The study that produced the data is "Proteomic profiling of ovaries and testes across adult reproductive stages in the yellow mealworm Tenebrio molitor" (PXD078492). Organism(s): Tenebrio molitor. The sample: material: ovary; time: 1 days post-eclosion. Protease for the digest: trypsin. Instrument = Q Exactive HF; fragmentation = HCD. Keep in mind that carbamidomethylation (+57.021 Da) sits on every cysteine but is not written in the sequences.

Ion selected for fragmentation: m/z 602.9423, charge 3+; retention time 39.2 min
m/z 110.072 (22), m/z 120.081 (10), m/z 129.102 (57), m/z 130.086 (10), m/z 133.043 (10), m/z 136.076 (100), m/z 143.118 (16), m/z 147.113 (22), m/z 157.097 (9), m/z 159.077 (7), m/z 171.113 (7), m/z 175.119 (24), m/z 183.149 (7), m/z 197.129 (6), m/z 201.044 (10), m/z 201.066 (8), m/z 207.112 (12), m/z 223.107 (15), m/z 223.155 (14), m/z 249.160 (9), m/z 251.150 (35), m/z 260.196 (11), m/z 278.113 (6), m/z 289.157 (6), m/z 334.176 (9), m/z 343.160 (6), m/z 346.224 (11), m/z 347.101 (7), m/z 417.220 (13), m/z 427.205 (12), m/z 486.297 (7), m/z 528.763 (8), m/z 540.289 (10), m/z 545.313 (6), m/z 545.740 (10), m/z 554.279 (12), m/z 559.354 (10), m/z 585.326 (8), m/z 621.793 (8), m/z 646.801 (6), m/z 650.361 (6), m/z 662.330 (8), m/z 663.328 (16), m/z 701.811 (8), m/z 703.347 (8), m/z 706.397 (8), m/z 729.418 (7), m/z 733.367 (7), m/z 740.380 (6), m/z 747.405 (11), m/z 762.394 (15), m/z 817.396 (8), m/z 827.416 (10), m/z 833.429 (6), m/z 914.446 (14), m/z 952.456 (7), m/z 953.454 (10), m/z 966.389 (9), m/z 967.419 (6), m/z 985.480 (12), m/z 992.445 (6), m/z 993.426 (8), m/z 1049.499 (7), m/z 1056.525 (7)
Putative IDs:
1. GLYACGEAASSSVHGANR (0.99)
Theoretical neutral mass: 1805.8115 Da | Share of listed intensity explained: 37% | Bond coverage: 12 of 17 | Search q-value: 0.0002 | Source protein: Succinate dehydrogenase [ubiquinone] flavoprotein subunit, mitochondrial (GEV33_012372, A0A8J6L3J6) | Observed mass: 1805.805 Da | Stretches of unproven order: G1-L2, G6-E7, S12-V13, G15-N17
Identified fragments: {"110.072": "H immonium", "133.043": "C(cam) immonium", "136.076": "Y immonium", "143.118": "a2", "171.113": "b2", "175.119": "y1", "334.176": "b3", "347.101": "int CGE", "417.220": "y4", "528.763": "y11^2", "554.279": "y5", "621.793": "y13^2", "701.811": "y14^2", "740.380": "y7", "827.416": "y8", "914.446": "y9", "985.480": "y10", "1056.525": "y11"}